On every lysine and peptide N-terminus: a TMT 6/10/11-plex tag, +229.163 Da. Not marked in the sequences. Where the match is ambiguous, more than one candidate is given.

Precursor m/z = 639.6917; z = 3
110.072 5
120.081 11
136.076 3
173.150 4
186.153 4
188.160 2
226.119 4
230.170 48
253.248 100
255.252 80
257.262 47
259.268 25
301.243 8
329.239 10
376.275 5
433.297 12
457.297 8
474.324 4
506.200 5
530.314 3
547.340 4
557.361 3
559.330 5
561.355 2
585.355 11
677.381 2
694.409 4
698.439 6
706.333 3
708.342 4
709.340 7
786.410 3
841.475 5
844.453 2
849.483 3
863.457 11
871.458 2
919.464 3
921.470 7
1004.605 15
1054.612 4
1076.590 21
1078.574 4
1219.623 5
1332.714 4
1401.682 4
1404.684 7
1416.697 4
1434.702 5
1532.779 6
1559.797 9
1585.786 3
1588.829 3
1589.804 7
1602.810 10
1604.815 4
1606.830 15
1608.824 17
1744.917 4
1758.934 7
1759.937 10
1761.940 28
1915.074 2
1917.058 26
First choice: VQQLLQDFFNGK, carrying a sodium ion in place of a proton (+21.982 Da) at an undetermined site (good, 90%)
Interpreted peaks:
y_1	376.28
y_2	433.30
y_3	547.34
y_4	694.41
y_5	841.48
y_8	1219.62
y_9	1332.71
y_11	1588.83
b_1	329.24
b_2	457.30
b_3	585.36
b_4	698.44
b_7	1076.59
y_3-NH3	530.31
y_4-NH3	677.38
y_11-NH3²⁺	786.41
a_1	301.24
a_3	557.36
prec	1917.06
imm F	120.08
whole tag	230.17

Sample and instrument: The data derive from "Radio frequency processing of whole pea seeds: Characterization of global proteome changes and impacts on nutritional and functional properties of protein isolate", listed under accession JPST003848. Organism of origin: Lathyrus oleraceus subsp. oleraceus. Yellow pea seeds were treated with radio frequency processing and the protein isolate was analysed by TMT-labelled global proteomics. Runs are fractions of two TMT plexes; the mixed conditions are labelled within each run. The sample: material: seed protein isolate. The digest was prepared with trypsin. Acquisition was done on Q Exactive.